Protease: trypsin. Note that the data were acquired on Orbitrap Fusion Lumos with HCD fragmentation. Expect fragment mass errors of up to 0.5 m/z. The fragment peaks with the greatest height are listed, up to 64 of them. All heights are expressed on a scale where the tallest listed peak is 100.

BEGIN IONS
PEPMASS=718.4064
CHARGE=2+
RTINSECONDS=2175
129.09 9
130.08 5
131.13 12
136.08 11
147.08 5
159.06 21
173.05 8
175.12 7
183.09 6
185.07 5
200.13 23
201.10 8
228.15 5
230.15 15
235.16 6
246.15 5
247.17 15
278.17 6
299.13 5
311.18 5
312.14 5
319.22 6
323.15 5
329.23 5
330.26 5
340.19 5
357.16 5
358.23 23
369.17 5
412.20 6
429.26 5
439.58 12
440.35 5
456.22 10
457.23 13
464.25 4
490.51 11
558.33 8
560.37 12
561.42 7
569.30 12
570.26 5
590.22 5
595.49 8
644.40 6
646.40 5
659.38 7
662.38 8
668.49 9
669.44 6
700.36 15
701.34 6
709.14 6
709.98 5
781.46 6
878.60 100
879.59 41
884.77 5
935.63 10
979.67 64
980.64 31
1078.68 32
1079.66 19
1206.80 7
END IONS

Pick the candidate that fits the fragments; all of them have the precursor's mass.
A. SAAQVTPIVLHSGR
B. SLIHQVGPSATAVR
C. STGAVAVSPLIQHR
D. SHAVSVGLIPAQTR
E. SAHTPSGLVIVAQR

Choice A, SAAQVTPIVLHSGR. Matched b and y ions: 17 for A, 5 for B, 6 for C, 2 for D and 3 for E.

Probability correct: 0.99
Interpreted peaks:
175.12 y1 +R
319.22 y3 +SG
456.22 y4 +H
569.30 y5 +L
668.49 y6 +V
781.46 y7 +I
878.60 y8 +P
979.67 y9 +T
490.51 y9^2+
1078.68 y10 +V
1206.80 y11 +Q
159.06 b2 +SA
230.15 b3 +A
358.23 b4 +Q
457.23 b5 +V
558.33 b6 +T
340.19 b4-H2O
131.13 a2
429.26 a5
570.26 y5 isotope
879.59 y8 isotope
1079.66 y10 isotope